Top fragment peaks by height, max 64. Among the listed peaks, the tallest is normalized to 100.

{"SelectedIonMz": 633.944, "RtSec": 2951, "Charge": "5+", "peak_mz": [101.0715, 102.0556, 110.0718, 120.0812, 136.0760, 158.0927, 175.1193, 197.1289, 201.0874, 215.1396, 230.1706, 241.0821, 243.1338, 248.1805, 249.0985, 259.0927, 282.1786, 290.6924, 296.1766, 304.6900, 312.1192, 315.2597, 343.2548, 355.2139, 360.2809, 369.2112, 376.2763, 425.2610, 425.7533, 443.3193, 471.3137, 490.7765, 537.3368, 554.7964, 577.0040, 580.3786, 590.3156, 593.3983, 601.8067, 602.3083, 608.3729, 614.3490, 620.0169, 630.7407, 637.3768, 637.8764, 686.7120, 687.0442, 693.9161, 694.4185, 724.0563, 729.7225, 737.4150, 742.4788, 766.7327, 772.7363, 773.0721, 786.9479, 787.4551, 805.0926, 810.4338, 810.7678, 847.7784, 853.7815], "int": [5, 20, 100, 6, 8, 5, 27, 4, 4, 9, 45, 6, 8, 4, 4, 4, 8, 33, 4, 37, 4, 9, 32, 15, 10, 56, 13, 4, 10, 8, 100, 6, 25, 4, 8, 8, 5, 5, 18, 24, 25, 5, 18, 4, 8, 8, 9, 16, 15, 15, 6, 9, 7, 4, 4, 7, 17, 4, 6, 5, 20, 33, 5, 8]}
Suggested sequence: (+229.16)-IQHELEEAEERADIAESQVNK(+229.16)LR
Conf.: 50%
Other contenders: (+229.16)-LQHELEEAEERADIAESQVNK(+229.16)LR - 50%
The sequence fits with Ile and with Leu.
Observed mass: 3164.684 Da
Peak identities (top candidate): Q immonium 101.0715 | E immonium 102.0556 | H immonium 110.0718 | y(1)-NH3 158.0927 | y(1) 175.1193 | internal EA 201.0874 | internal EL-CO 215.1396 | whole tag 230.1706 | internal EE-H2O 241.0821 | internal EL 243.1338 | internal EE 259.0927 | b(3)-NH3^2 296.1766 | b(3)^2 304.6900 | a(1) 315.2597 | b(1) 343.2548 | b(4)^2 369.2112 | b(5)^2 425.7533 | a(2) 443.3193 | b(2) 471.3137 | y(7)^2 537.3368 | b(7)^2 554.7964 | y(13)^3 577.0040 | a(3) 580.3786 | b(8)^2 590.3156 | b(3) 608.3729 | y(14)^3 620.0169 | y(9)^2 637.3768 | y(9)^2 13C 637.8764 | y(16)^3 686.7120 | y(16)^3 13C 687.0442 | y(10)^2 693.9161 | y(10)^2 13C 694.4185 | y(17)^3 729.7225 | b(4) 737.4150 | y(4)-NH3 742.4788 | y(18)^3 772.7363 | y(18)^3 13C 773.0721 | y(12)^2 786.9479 | y(12)^2 13C 787.4551 | y(19)^3 810.4338 | y(19)^3 13C 810.7678

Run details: Taxon: Mus musculus. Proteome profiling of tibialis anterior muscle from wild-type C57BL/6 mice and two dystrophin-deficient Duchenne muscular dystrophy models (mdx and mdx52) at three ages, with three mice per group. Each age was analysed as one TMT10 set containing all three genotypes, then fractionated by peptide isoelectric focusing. Sample conditions: strain: C57BL/6 background; material: tibialis anterior muscle; health: mixed: healthy and Duchenne muscular dystrophy models; time: 16 weeks of age; multiplexed genotypes: wild type, mdx, mdx52 (3 mice each); fraction: IEF fraction 55. The peptides result from digestion with trypsin. Tandem mass spectra were obtained on Q Exactive by means of HCD fragmentation.